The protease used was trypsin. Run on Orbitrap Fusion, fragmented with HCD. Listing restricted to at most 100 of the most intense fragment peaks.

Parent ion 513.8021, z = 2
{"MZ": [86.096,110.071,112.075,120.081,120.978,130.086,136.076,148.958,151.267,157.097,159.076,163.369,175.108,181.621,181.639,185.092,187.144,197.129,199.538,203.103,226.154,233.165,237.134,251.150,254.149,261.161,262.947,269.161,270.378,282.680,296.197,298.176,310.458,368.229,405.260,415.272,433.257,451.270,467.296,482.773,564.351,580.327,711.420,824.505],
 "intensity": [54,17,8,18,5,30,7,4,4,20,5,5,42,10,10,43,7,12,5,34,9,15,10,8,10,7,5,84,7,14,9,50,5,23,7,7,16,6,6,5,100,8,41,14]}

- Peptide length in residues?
  9 residues in total.

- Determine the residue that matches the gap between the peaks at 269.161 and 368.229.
  The interval measures 99.068 and matches valine (V), residue mass 99.068.

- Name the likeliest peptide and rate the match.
  TTLFPVVHL
Reliability: 0.99
Could also be: none

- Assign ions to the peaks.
  86.096 Imm-L/I
110.071 Imm-H
120.081 Imm-F
175.108 a2
185.092 b2-H2O
197.129 int PV
203.103 b2
233.165 int LF-CO
237.134 int VH
251.150 y2-H2O
261.161 int LF
269.161 y2
282.680 y5 2+
296.197 int PVV
298.176 b3-H2O
368.229 y3
433.257 int PVVH
467.296 y4
564.351 y5
711.420 y6
824.505 y7

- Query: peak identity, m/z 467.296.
  m/z 467.296 is due to y4, that is, the last 4 residues (VVHL), charge 1+.

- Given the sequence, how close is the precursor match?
  -1.3 ppm, based on a calculated m/z of 513.8028.

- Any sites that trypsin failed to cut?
  Count: 0.